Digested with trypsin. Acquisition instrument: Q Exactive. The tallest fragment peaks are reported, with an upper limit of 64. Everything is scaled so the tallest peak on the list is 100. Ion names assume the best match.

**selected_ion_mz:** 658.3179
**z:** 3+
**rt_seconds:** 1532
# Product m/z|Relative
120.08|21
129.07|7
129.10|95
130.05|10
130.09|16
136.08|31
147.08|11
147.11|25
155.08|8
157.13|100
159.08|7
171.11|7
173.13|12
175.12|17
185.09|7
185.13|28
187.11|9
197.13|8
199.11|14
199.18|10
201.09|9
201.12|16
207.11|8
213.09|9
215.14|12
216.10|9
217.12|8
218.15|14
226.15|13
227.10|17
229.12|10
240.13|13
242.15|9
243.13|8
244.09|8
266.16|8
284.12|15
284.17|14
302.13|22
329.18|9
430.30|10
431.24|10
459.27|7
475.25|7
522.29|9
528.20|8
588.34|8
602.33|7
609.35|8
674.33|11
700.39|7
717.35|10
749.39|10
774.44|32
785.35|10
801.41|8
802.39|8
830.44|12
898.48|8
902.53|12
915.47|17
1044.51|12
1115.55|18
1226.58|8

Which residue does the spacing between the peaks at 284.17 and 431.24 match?
The observed gap, 147.07, agrees with the residue mass of phenylalanine (F), 147.07.

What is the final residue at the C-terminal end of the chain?
It is lysine (K).

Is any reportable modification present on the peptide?
No.

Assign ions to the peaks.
{"y1+ +K": 147.11, "y2+ +H": 284.17, "y3+ +F": 431.24, "y5+ +NE": 674.33, "y6+ +Q": 802.39, "y7+ +L": 915.47, "y8+ +E": 1044.51, "y9+ +A": 1115.55, "b2+ +AI": 185.13, "b3+ +G": 242.15, "b4+ +S": 329.18, "y1-H2O+": 129.10, "y1-NH3+": 130.09, "y2-H2O+": 266.16, "y6-NH3+": 785.35, "y10-NH3+": 1226.58, "a2+": 157.13, "immonium F": 120.08}

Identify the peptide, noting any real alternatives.
AIGSGSEGAQAELQNEFHK
Chance of being right: 0.99

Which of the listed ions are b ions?
b2, b3 and b4.

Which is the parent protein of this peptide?
Proteasome subunit alpha type (AA0117_g10565, A0A177D4S6, Alternaria alternata), residues 170 to 188.